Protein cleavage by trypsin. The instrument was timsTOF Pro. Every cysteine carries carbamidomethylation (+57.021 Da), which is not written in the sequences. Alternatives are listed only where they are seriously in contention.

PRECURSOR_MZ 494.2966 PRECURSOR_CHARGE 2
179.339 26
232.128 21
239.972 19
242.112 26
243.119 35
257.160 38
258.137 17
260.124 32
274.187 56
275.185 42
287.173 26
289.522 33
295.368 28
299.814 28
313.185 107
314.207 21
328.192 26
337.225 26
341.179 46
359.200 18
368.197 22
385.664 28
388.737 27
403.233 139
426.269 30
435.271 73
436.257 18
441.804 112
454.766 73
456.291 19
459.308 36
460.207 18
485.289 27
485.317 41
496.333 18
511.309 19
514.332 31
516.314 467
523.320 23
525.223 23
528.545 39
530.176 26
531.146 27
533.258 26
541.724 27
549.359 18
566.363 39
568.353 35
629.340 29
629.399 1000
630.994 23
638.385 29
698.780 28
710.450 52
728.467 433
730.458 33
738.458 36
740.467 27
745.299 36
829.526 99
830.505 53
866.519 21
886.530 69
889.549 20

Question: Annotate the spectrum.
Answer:
274.187,y2 +VR
403.233,y3 +E
516.314,y4 +L
629.399,y5 +L
728.467,y6 +V
829.526,y7 +T
886.530,y8 +G
260.124,b3 +TGT
257.160,y2-NH3
710.450,y6-H2O
242.112,b3-H2O
341.179,b4-H2O
232.128,a3
485.289,precursor-H2O++
314.207,internal TVL

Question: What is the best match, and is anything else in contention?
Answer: TGTVLLEVR
Probability: 99%

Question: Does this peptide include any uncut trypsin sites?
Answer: None were missed.

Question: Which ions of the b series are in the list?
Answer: b3.

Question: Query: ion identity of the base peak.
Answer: The peak at m/z 629.399 comes from y5, that is, the last 5 residues (LLEVR), charge 1+.